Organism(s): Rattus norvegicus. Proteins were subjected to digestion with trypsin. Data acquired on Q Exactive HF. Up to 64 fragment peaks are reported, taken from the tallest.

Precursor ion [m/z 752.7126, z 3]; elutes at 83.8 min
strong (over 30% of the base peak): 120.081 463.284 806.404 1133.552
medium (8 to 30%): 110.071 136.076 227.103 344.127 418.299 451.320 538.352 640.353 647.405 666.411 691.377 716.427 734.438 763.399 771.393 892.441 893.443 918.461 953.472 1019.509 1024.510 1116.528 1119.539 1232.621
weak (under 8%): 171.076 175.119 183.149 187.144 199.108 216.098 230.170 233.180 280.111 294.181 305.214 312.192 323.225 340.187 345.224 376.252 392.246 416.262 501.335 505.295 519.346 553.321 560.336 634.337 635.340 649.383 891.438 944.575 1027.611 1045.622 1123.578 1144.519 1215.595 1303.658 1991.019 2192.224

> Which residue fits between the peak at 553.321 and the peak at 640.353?
The spacing comes out at 87.032. That corresponds to serine (S), residue mass 87.032.

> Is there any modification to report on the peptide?
Yes; a TMTpro tag on the N-terminus.

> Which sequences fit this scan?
{"[TMTpro]-SAPMDFAVNTFMSHAGIR": "near certain"}

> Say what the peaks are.
- H immonium, 110.071
- F immonium, 120.081
- y1, 175.119
- internal-NT, 216.098
- cleaved tag, 305.214
- internal-PMD, 344.127
- y3, 345.224
- b1, 392.246
- y4, 416.262
- b2, 463.284
- y5, 553.321
- b3, 560.336
- y6, 640.353
- b4, 691.377
- y7, 771.393
- b5, 806.404
- y8, 918.461
- b6, 953.472
- y9, 1019.509
- b7, 1024.510
- y10-NH3, 1116.528
- b8, 1123.578
- y10, 1133.552
- y11-NH3, 1215.595
- y11, 1232.621
- y12, 1303.658

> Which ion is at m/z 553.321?
Peak at m/z 553.321, assigned y5: the last 5 residues (HAGIR), charge 1+.

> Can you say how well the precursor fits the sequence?
The deviation from the calculated m/z of 752.7123 is +0.3 ppm.